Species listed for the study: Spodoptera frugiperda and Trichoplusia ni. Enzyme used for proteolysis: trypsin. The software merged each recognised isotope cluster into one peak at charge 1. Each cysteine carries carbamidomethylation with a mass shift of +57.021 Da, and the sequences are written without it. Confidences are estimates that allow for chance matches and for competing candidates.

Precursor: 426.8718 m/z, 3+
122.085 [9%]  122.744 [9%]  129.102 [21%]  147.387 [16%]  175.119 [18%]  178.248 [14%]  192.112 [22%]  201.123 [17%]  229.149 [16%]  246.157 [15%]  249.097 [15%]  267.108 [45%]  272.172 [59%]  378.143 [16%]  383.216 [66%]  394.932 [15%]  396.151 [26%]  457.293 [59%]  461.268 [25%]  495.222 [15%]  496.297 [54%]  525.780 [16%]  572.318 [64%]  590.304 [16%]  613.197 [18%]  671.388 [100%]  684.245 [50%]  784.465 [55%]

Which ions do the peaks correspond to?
{"175.119": "y_1 +R", "246.157": "y_2 +A", "383.216": "y_3 +H", "192.112": "y_3++", "496.297": "y_4 +L", "267.108": "b_2 +HE", "613.197": "b_5 +CGE", "684.245": "b_6 +A", "249.097": "b_2-H2O"}

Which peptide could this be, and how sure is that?
HECGEAVLHAR - secure